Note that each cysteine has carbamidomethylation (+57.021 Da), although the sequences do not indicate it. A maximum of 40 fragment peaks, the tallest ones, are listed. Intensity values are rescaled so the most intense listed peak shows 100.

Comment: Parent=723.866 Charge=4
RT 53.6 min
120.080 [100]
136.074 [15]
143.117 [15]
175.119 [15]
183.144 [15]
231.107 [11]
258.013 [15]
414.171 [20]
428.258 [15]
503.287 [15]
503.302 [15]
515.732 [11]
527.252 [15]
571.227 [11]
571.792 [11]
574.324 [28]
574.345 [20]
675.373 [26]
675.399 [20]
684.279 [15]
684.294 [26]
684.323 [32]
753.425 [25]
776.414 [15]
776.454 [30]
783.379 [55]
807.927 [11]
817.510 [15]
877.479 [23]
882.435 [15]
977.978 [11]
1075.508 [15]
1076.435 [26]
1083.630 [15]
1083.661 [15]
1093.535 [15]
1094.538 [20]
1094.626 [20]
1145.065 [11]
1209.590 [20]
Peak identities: F immonium = 120.080, y1 = 175.119, y4 = 428.258, b5 = 571.227, b6 = 684.323, y7 = 753.425, b7 = 783.379, b8 = 882.435, y10 = 1094.538, y11 = 1209.590
Interpretation: NHFGDLVVFDDPITLDNNLHSTPVGR
Match probability: 90%
Molecular formula: C128H194N36O41; Monoisotopic mass: 2891.4202 Da; Explained intensity: 37%; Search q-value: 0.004

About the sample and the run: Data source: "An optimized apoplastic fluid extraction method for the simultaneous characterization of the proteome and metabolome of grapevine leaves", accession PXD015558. Sample: Vitis vinifera. Experimental condition: material: leaf apoplastic fluid; extract: apoplastic proteins, methanol/ammonium acetate precipitated, in-gel trypsin digest. Peptides were generated by digestion with trypsin. Analysis was carried out on TripleTOF 6600.